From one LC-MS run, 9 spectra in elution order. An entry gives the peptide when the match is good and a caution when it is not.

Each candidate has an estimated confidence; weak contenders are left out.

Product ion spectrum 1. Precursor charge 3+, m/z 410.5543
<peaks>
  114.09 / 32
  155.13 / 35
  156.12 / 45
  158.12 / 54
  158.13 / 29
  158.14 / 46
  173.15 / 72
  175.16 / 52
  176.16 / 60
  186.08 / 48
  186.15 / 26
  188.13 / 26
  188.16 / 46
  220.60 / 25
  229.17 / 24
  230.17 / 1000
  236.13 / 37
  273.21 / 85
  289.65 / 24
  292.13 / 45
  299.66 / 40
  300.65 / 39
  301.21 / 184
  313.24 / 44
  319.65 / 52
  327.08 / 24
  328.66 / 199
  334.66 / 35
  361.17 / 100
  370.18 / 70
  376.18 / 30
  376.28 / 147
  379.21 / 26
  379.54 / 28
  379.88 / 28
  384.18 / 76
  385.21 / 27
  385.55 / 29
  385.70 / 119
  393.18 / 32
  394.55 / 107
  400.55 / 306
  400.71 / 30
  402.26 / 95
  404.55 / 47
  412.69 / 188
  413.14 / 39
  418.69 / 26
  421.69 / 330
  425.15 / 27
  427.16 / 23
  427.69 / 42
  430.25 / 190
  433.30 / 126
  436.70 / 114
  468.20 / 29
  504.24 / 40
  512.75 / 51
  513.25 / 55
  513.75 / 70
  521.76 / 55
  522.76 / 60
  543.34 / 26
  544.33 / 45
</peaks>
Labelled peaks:
230.17,intact tag
273.21,a1
292.13,y3-NH3²⁺
300.65,y3²⁺
301.21,b1
376.28,y1
400.71,y5²⁺
402.26,a2
404.55,precursor-H2O³⁺
430.25,b2
433.30,y2
543.34,b3
Peptide matches:
1. (+229.16)-AELSEGK(+229.16) and a calcium ion in place of two protons (+37.947 Da), position not fixed by the fragments (confidence 90%)
Taxon: Mus musculus

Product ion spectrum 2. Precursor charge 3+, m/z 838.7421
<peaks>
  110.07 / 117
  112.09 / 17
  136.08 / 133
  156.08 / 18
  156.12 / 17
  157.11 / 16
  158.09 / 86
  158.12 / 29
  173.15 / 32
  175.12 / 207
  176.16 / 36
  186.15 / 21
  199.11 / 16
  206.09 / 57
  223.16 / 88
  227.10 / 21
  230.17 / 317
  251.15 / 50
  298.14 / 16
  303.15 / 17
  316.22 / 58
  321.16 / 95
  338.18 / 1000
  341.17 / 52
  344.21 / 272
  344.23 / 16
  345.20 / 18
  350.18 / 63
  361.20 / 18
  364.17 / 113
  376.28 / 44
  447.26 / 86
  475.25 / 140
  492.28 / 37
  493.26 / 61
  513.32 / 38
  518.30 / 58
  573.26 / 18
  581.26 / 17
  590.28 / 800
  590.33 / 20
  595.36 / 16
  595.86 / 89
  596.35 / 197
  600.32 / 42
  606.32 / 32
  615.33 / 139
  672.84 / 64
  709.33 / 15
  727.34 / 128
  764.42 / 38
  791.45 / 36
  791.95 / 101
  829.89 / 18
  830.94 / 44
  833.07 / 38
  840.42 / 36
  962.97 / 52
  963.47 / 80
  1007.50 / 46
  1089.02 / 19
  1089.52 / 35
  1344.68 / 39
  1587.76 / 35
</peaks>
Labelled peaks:
110.07,Imm-H
112.09,Imm-R-NH3
136.08,Imm-Y
157.11,y1-H2O
158.09,y1-NH3
175.12,y1
223.16,int. HI-CO
230.17,intact tag
251.15,int. HI
316.22,a1
321.16,y2-NH3
338.18,y2
344.21,b1
364.17,b4²⁺
447.26,a2
475.25,b2
573.26,b3-NH3
581.26,y4
590.28,b3
672.84,y8²⁺
709.33,b4-H2O
727.34,b4
764.42,int. NEYK(+229.16)
833.07,precursor-NH3³⁺
840.42,b5
962.97,y13²⁺
963.47,y13²⁺+i
1089.02,b14²⁺
1089.52,b14²⁺+i
1344.68,y8
Peptide matches:
1. (+229.16)-NMN(+0.98)HIQSDNEYK(+229.16)QDYR (confidence 98%)
Error: +1.3 ppm | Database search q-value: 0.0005 | Taxon: Mus musculus

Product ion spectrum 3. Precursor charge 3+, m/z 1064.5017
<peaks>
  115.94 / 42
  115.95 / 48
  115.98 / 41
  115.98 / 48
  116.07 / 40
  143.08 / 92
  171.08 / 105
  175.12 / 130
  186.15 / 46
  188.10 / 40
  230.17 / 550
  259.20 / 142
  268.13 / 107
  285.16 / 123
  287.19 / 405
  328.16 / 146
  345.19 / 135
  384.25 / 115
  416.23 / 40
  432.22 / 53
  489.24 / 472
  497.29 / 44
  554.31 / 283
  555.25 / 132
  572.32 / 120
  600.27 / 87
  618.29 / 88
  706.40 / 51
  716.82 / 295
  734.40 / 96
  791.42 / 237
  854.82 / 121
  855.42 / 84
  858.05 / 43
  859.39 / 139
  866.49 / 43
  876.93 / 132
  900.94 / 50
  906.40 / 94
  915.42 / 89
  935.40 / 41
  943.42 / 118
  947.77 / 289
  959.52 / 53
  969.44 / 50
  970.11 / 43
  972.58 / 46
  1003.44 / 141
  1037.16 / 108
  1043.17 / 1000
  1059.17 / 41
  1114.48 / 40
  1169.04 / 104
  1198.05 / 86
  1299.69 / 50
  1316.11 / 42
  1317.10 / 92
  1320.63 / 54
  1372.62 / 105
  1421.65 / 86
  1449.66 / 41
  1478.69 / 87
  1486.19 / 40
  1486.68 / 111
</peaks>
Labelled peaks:
175.12,y1
230.17,intact tag
259.20,a1
268.13,int. PP(+15.99)G
287.19,b1
328.16,y3-NH3
345.19,y3
384.25,b2
432.22,y4
489.24,y5
497.29,b3
554.31,b4
600.27,y6-H2O
618.29,y6
716.82,y15²⁺
855.42,b7
859.39,y9
906.40,y19-NH3²⁺
943.42,y20²⁺
1003.44,y11
1114.48,y12-H2O
1169.04,y25²⁺
Peptide matches:
1. (+229.16)-GPP(+15.99)GP(+15.99)MGPP(+15.99)GLAGPP(+15.99)GESGREGSP(+15.99)GAEGSP(+15.99)GR (confidence 20%)
2. (+229.16)-GPP(+15.99)GPM(+15.99)GP(+15.99)PGLAGPP(+15.99)GESGREGSP(+15.99)GAEGSP(+15.99)GR (confidence 15%)

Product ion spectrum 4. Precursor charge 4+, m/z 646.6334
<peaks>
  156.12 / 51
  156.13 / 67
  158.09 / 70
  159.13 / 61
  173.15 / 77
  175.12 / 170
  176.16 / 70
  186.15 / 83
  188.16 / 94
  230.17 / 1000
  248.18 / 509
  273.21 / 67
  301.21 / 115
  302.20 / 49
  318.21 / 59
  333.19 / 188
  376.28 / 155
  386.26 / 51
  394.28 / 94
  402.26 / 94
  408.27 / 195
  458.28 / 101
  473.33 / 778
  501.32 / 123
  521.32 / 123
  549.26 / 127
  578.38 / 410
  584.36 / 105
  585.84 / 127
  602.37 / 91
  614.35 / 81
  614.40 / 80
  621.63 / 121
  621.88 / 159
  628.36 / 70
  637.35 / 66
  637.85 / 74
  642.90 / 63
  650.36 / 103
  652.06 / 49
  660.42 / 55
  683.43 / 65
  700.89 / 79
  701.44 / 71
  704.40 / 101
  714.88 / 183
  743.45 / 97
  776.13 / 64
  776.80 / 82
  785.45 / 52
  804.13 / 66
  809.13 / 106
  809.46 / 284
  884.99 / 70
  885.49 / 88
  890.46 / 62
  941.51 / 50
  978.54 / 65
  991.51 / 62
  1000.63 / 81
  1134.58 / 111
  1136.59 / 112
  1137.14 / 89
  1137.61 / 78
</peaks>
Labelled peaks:
230.17,intact tag
376.28,y1
408.27,b2²⁺
458.28,b1
473.33,y2
521.32,b4²⁺
578.38,y6²⁺
584.36,y3-H2O
585.84,b5²⁺
602.37,y3
628.36,b9³⁺
642.90,y7²⁺
650.36,b6²⁺
683.43,y4-H2O
701.44,y4
704.40,b11³⁺
714.88,b7²⁺
884.99,y11²⁺
885.49,y11²⁺+i
Peptide matches:
1. (+229.16)-K(+100.02)K(+229.16)PEEEEPK(+229.16)VEPK(+229.16) (confidence 90%)
Error: +2.6 ppm | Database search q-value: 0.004 | Taxon: Mus musculus

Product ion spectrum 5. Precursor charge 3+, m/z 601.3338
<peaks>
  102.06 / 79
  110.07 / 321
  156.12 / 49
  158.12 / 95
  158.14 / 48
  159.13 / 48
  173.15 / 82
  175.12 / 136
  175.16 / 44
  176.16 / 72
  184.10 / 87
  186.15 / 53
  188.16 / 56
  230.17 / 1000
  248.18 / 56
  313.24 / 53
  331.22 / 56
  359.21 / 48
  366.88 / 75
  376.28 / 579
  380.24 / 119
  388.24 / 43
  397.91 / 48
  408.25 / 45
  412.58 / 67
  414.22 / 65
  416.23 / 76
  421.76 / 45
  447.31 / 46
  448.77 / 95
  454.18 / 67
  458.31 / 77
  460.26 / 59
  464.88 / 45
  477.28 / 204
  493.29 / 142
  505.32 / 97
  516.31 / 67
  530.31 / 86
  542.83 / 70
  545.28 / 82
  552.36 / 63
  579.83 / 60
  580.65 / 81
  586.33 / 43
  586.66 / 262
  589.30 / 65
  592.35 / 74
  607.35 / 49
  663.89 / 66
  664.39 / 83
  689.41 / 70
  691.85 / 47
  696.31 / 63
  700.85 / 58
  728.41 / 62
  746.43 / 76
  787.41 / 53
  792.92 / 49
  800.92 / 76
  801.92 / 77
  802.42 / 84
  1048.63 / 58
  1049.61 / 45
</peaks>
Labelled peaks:
102.06,Imm-E
230.17,intact tag
331.22,b1
376.28,y1
460.26,b2
477.28,y4-H2O²⁺
589.30,b3
607.35,y6²⁺
Peptide matches:
1. (+229.16)-TEELEEAK(+229.16)K(+229.16) with a calcium ion in place of two protons (+37.947 Da) (unlocalised) (confidence 90%)

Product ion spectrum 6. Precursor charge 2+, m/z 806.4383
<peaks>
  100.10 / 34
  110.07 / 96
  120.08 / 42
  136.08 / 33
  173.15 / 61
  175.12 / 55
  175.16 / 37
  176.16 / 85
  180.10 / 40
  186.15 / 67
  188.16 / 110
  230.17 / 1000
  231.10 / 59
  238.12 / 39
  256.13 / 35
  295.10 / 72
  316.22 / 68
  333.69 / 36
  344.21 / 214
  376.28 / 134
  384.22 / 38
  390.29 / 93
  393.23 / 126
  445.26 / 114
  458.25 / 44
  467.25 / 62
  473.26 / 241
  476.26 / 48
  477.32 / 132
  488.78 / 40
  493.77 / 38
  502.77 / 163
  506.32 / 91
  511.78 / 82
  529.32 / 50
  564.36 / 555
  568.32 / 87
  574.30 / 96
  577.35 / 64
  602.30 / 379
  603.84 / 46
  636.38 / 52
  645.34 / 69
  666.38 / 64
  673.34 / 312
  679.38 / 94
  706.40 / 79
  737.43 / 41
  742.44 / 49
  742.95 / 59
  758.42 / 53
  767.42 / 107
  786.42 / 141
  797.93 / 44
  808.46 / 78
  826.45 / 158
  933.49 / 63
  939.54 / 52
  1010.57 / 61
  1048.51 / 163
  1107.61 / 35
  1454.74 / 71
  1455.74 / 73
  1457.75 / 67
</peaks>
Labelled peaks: no assignments
Peptide matches: unidentified

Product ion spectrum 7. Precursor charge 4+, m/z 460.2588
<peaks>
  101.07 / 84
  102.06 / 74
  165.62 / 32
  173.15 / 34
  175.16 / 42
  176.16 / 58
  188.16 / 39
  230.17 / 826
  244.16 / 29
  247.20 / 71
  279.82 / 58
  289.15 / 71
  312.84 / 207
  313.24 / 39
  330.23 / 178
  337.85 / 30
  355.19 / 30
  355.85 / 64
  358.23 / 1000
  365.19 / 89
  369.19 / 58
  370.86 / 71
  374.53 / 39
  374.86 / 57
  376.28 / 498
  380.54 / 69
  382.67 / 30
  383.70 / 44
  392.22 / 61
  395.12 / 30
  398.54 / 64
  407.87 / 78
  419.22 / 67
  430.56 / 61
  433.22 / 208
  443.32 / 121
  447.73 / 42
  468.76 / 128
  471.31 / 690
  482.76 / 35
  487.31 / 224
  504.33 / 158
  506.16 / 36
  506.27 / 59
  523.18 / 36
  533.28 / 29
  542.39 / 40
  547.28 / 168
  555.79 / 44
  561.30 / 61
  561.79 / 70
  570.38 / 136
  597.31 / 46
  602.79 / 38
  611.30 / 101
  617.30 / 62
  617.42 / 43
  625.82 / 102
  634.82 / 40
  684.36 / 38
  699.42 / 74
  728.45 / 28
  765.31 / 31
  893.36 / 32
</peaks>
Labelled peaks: no assignments
Peptide matches: not identified

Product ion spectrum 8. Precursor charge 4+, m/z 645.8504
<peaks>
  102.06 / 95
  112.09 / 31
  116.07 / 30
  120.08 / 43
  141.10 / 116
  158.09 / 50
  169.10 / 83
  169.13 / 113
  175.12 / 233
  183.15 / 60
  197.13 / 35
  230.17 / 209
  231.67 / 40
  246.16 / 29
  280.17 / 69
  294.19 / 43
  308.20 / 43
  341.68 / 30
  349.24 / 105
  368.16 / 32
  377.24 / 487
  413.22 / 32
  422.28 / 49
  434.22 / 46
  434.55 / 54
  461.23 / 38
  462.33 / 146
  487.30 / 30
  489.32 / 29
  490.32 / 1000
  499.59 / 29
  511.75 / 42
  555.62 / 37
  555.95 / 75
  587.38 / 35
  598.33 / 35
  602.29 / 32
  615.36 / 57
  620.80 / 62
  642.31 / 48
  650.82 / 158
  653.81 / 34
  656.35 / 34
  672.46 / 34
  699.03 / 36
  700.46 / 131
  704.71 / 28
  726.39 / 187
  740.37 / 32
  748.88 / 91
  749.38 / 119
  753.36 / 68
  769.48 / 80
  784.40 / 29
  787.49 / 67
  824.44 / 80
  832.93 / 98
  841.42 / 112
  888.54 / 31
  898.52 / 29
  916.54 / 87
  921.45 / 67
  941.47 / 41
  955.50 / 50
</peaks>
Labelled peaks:
102.06,Imm-E
112.09,Imm-R-NH3
120.08,Imm-F
141.10,int. PA-CO
158.09,y1-NH3
169.10,int. PA
169.13,int. PV-CO
175.12,y1
197.13,int. PV
230.17,intact tag
246.16,y2
308.20,int. PPI
349.24,a1
377.24,b1
462.33,a2
487.30,y4
490.32,b2
587.38,b3
598.33,y5-NH3
602.29,y10²⁺
615.36,y5
642.31,y11-NH3²⁺
650.82,y11²⁺
672.46,a4
700.46,b4
740.37,y13-NH3²⁺
748.88,y13²⁺
749.38,y13²⁺+i
769.48,b5-H2O
784.40,y14²⁺
787.49,b5
832.93,y15²⁺
888.54,a6
898.52,b6-H2O
916.54,b6
Peptide matches:
1. (+229.16)-FIPLSEPAPVPPIPNEQQLAR + a calcium ion in place of two protons (+37.947 Da) (site open) (confidence 90%)
Taxon: Mus musculus

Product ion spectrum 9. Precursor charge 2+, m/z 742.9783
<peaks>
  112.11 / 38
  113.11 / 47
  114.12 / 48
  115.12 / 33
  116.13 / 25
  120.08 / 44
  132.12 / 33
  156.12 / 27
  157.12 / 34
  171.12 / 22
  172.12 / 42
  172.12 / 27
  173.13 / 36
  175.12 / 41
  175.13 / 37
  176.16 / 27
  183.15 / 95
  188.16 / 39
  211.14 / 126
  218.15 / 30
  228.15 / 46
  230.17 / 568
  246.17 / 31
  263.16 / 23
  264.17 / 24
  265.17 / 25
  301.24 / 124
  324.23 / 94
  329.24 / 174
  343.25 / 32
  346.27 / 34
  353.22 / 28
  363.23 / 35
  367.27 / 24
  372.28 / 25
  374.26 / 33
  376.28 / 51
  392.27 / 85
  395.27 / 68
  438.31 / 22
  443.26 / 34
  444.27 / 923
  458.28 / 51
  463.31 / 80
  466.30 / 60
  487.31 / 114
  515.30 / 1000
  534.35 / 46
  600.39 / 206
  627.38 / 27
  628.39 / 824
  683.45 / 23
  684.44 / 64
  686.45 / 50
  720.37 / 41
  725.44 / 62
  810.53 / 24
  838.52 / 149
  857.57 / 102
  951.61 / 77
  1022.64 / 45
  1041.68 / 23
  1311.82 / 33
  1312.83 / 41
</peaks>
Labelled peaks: no assignments
Peptide matches: no peptide assigned

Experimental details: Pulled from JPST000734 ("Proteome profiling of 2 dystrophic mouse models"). Source organism: Mus musculus. Sample details: strain: C57BL/6 background; material: tibialis anterior muscle; health: mixed: healthy and Duchenne muscular dystrophy models; time: 16 weeks of age; multiplexed genotypes: wild type, mdx, mdx52 (3 mice each); fraction: IEF fraction 53. Peptides were generated by digestion with trypsin. Note that the data were acquired on Q Exactive with HCD fragmentation.